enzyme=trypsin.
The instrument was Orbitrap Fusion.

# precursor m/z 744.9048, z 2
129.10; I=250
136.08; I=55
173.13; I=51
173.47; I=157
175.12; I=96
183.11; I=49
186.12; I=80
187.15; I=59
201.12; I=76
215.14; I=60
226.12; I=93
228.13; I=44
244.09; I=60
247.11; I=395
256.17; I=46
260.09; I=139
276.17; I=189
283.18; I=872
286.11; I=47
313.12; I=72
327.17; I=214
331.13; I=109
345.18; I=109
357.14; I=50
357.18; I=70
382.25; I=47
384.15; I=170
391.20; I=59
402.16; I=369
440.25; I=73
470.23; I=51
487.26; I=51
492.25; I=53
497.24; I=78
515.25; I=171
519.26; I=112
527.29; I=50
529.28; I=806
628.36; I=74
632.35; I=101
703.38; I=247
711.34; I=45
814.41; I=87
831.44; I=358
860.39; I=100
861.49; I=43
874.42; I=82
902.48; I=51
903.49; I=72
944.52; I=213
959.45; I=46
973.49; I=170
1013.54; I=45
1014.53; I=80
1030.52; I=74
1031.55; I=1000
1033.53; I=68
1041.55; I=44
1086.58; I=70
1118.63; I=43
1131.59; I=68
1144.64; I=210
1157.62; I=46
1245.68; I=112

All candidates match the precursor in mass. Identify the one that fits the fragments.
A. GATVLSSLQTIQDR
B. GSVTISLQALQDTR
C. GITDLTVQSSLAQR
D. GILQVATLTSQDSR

B, GSVTISLQALQDTR.

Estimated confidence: 99%
What each peak is: y1 at 175.12 | b3-H2O at 226.12 | y2 at 276.17 | b4-H2O at 327.17 | b4 at 345.18 | LQD internal at 357.18 | y3 at 391.20 | b5-H2O at 440.25 | y4 at 519.26 | y5 at 632.35 | y6 at 703.38 | y7-NH3 at 814.41 | y7 at 831.44 | y8 at 944.52 | y9-H2O at 1013.54 | y9-NH3 at 1014.53 | y9 at 1031.55 | y10 at 1144.64 | y11 at 1245.68